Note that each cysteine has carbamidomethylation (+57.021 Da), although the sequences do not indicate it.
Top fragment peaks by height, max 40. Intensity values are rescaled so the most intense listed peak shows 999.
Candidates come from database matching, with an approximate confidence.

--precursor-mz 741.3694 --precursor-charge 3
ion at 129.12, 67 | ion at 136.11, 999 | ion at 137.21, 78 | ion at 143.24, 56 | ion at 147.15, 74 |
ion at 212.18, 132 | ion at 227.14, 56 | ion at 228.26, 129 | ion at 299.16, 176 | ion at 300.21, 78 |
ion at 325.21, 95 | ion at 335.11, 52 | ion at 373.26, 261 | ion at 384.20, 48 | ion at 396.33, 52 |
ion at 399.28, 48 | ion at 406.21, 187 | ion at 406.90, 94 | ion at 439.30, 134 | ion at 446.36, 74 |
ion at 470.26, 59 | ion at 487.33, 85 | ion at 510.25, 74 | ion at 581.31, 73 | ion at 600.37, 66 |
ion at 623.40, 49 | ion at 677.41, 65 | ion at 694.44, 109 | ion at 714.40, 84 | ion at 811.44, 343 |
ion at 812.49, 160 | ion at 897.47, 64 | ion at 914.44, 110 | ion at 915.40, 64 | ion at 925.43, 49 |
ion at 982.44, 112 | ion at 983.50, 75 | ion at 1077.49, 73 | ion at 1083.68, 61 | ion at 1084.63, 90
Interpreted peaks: 147.15 [y_1], 373.26 [y_3], 487.33 [y_4], 600.37 [y_5], 714.40 [y_6], 811.44 [y_7], 406.21 [y_7 2+], 982.44 [y_9], 396.33 [b_4], 581.31 [b_6], 694.44 [b_7], 914.44 [b_9], 1077.49 [b_10], 129.12 [y_1-H2O], 470.26 [y_4-NH3], 677.41 [b_7-NH3], 897.47 [b_9-NH3], 136.11 [imm Y], 812.49 [y_7 M+1], 915.40 [b_9 M+1], 983.50 [y_9 M+1]
Best candidate: APNLGQLYGYYGNPNLNPEK
ID confidence: 0.99
Modified residues: none; Molecular formula: C101H148N26O31; Share of listed intensity explained: 67%; Bonds covered: 12 of 19; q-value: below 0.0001; Measured neutral mass: 2221.086 Da; Order taken from the database: A1-L4, G5-Q6, Y8-G9, G12-N13, P18-E19

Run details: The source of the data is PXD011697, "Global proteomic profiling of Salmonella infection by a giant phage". Species of origin: Salmonella phage SPN3US. Experimental condition: material: cells; medium: M9CA medium with glucose. The sample was digested using trypsin. Note that the instrument was Orbitrap Fusion Lumos. Low-resolution MS/MS; allow 0.5 m/z on fragment masses.